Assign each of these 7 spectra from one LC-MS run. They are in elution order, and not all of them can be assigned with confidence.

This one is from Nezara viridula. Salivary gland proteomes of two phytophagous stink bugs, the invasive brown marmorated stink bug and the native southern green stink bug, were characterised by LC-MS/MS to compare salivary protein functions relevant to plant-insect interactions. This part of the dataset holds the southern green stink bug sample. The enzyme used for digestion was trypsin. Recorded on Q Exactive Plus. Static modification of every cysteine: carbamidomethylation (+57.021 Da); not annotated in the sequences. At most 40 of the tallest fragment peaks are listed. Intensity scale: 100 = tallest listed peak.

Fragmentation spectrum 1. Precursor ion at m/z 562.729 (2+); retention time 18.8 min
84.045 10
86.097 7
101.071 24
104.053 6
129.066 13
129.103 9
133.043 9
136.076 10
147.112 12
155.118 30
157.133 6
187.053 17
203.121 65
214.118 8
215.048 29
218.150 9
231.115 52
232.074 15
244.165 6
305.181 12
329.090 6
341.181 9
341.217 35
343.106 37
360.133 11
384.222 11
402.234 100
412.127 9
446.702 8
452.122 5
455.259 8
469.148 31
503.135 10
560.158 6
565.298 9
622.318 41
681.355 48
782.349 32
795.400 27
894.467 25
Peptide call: no reliable match
Precursor neutral mass: 1123.443 Da
Seems to contain ions of: VMVNPENPPK, charge 2, m/z 562.79; its peaks: y1 147.112, b2 231.115, y2 244.165, y3 341.217, y4 455.259, y6 681.355, y7 795.400, y8 894.467

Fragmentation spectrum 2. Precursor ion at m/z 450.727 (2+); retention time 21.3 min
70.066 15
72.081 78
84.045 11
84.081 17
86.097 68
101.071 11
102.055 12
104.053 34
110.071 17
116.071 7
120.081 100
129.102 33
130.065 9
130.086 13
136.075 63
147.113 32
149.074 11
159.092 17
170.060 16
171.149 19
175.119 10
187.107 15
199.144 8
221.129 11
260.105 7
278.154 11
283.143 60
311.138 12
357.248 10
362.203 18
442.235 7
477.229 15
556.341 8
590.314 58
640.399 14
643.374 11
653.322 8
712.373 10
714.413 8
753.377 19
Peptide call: FYLDSQK - strong, 95%
Chemical formula: C42H61N9O13
Precursor neutral mass: 899.439 Da
Order not fixed by the main ion series: S5-Q6
What each peak is:
* 84.045 = immonium Q-NH3
* 84.081 = immonium K-NH3
* 86.097 = immonium L/I
* 101.071 = immonium Q
* 120.081 = immonium F
* 129.102 = y1-H2O
* 130.086 = y1-NH3
* 136.075 = immonium Y
* 147.113 = y1
* 283.143 = a2
* 311.138 = b2
* 362.203 = y3
* 477.229 = y4
* 590.314 = y5
* 753.377 = y6

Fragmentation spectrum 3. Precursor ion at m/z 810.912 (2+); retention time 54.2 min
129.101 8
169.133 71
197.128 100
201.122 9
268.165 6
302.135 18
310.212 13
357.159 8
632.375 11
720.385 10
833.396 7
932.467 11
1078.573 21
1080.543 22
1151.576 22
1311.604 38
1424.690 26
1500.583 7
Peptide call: no confident match
Precursor neutral mass: 1619.809 Da

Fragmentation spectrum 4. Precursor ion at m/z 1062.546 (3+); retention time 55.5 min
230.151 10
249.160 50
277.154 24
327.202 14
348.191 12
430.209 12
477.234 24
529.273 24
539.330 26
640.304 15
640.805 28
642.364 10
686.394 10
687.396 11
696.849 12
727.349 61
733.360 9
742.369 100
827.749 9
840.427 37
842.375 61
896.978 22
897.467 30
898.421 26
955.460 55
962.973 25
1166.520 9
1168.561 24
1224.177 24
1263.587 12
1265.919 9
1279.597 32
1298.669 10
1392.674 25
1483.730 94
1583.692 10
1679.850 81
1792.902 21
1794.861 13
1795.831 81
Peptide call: not identified
Precursor neutral mass: 3184.616 Da

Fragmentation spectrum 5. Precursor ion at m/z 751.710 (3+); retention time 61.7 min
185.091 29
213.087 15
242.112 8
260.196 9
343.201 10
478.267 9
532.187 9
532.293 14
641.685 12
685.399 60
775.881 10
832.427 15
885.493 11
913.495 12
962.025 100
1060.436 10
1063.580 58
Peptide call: no reliable match
Precursor neutral mass: 2252.108 Da

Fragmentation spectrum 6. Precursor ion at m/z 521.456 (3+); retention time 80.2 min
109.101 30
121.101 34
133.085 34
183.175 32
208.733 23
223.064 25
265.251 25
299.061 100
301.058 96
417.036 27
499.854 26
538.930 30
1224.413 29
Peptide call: unknown
Precursor neutral mass: 1561.346 Da

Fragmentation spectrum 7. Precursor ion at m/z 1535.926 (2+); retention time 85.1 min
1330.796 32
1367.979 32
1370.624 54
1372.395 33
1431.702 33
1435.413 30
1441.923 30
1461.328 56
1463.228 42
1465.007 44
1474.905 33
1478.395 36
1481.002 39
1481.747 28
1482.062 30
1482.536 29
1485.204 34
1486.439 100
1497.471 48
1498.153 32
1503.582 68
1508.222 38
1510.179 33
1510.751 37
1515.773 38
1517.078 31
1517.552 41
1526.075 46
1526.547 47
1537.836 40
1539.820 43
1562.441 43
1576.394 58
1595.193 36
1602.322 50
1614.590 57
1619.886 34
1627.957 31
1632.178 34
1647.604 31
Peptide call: no peptide assigned
Precursor neutral mass: 3069.837 Da